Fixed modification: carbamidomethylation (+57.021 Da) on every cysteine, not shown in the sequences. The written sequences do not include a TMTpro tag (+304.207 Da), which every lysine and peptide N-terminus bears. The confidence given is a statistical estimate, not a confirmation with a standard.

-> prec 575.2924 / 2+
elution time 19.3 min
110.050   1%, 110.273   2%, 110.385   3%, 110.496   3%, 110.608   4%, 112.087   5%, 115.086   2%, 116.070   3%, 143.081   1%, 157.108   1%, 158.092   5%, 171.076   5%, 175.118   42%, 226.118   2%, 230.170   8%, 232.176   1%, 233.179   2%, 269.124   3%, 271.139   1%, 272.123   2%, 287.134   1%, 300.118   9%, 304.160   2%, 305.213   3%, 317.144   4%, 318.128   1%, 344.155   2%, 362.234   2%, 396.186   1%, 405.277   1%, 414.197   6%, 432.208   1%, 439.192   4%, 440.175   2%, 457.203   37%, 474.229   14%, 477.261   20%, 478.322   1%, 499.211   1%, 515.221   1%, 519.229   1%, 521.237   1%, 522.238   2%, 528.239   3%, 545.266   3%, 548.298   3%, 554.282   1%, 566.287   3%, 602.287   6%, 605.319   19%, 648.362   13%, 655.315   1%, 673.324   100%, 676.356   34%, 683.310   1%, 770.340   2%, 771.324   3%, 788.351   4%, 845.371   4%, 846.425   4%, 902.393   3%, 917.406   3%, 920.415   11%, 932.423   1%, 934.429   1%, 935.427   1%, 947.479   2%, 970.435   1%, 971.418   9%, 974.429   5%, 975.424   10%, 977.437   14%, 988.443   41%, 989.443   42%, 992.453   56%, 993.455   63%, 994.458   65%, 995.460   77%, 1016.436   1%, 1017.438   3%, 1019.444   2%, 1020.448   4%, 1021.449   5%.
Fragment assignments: 175.118 [y1] | 304.160 [y2] | 474.229 [y4] | 545.266 [y5] | 602.287 [y6] | 673.324 [y7] | 788.351 [y8] | 362.234 [b1] | 477.261 [b2] | 548.298 [b3] | 605.319 [b4] | 676.356 [b5] | 846.425 [b7] | 157.108 [y1-H2O] | 158.092 [y1-NH3] | 287.134 [y2-NH3] | 344.155 [y3-NH3] | 457.203 [y4-NH3] | 528.239 [y5-NH3] | 655.315 [y7-H2O] | 770.340 [y8-H2O] | 771.324 [y8-NH3] | 648.362 [a5] | 566.287 [precursor-H2O++] | 300.118 [int(P(ox)GE)] | 112.087 [imm(R-NH3)] | 305.213 [cleaved tag]
Proposed sequence: GDAGAP(ox)GER (75%)

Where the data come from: The sample is from Homo sapiens. Proteins were cut into peptides with trypsin. Which instrument and fragmentation? Orbitrap Exploris 480 and HCD.